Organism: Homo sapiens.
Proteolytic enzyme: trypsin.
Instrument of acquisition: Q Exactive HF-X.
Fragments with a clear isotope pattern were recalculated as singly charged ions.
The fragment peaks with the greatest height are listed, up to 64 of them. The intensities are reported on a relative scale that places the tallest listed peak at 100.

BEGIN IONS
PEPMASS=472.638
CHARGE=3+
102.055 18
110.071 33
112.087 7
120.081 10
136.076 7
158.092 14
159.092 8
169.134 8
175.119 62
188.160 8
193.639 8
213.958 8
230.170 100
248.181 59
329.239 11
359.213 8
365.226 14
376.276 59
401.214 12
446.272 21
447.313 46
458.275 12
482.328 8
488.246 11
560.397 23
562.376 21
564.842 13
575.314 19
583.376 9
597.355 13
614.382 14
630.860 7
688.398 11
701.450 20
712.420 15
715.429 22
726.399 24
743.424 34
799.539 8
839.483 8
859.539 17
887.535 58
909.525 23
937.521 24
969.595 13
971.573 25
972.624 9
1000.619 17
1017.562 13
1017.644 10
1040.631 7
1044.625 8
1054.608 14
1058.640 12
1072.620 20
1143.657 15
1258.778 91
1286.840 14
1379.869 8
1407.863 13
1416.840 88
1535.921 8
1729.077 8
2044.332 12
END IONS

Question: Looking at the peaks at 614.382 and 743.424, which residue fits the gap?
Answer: The peaks are 129.042 apart, matching glutamate (E) with residue mass 129.043.

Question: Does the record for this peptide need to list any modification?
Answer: Yes; a TMT 6/10/11-plex tag on the N-terminus and a TMT 6/10/11-plex tag on K8.

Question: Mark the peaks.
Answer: 376.276 -> y1 +K(+229.16), 447.313 -> y2 +A, 560.397 -> y3 +L, 329.239 -> b1 +(+229.16)-V, 614.382 -> b3 +RE, 743.424 -> b4 +E, 969.595 -> b6 +IL, 1040.631 -> b7 +A, 597.355 -> b3-17, 726.399 -> b4-17, 839.483 -> b5-17, 715.429 -> a4, 102.055 -> immonium E, 112.087 -> immonium R-17, 230.170 -> whole tag

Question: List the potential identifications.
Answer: (+229.16)-VREEILAK(+229.16) (98%)

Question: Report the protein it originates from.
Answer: 5'-3' exoribonuclease 2 (XRN2, Q9H0D6), residues 135 to 142.